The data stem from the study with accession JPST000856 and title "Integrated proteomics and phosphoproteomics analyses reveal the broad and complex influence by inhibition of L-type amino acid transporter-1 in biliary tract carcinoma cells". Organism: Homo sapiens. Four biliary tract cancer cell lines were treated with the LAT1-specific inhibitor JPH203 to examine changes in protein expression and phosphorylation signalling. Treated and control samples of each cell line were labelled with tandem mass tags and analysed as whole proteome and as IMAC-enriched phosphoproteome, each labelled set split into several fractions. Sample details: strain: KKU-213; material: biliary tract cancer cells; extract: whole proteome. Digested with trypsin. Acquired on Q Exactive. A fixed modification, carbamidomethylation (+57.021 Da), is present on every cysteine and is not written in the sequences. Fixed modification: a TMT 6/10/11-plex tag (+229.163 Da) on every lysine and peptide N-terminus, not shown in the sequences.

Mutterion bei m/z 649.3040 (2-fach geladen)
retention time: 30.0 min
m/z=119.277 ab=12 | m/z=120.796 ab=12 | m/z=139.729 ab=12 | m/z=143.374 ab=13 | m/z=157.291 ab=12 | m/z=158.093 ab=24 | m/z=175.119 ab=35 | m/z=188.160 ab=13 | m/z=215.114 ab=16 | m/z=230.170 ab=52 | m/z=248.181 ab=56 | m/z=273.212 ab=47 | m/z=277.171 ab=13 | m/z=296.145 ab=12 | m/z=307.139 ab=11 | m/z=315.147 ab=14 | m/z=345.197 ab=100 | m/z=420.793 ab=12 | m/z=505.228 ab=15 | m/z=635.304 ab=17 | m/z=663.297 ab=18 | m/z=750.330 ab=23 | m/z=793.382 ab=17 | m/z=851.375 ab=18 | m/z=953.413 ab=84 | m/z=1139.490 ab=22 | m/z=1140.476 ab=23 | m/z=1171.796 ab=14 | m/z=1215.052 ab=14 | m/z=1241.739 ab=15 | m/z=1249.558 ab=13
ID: N[Deamidated]CSASTSQGR
Estimated confidence: confident
Elemental formula: C46[13C]4H85N16[15N]O21S | Intensity explained: 55% | Backbone bonds with an ion: 6 of 9 | Protein's organism: Homo sapiens | Observed mass: 1296.593 Da | Order taken from the database: S3-A4, S7-G9
Peak assignments:
  345.20 b1
  953.41 y9
  230.17 tag ion
  175.12 y1
  158.09 y1-17
  750.33 b5
  851.38 b6
  663.30 b4
  793.38 y8
  635.30 y6
  215.11 y2-17
  505.23 b2